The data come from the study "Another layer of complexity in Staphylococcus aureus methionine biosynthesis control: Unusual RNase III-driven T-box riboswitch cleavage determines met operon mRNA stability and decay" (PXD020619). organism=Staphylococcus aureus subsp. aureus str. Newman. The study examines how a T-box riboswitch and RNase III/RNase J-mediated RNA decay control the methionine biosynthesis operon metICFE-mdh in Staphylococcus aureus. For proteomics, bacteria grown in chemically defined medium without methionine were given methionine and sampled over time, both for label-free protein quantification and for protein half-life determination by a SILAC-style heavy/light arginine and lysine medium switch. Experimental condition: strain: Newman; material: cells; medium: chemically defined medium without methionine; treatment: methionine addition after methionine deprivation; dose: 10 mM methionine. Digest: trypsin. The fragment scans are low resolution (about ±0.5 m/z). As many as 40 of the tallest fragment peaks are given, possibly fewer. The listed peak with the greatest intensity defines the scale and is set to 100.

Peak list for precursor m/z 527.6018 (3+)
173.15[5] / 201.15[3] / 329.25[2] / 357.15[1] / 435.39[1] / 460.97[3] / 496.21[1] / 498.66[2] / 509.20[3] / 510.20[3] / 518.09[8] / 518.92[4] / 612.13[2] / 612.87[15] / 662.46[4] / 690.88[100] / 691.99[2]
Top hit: SIGVGQYQHDVNQK(+8) (good)
Molecular formula: C61[13C]6H105N19[15N]2O23
Intensity explained: 83%
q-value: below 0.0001
From protein: S1 RNA binding domain protein (NWMN_1969, A0A0H3KHW5)
Protein positions: 453-466
Organism: Staphylococcus aureus
Fragment assignments: 173.15 [a2], 201.15 [b2], 357.15 [b4], 460.97 [y12^3], 612.87 [y10^2], 662.46 [y11^2], 690.88 [y12^2]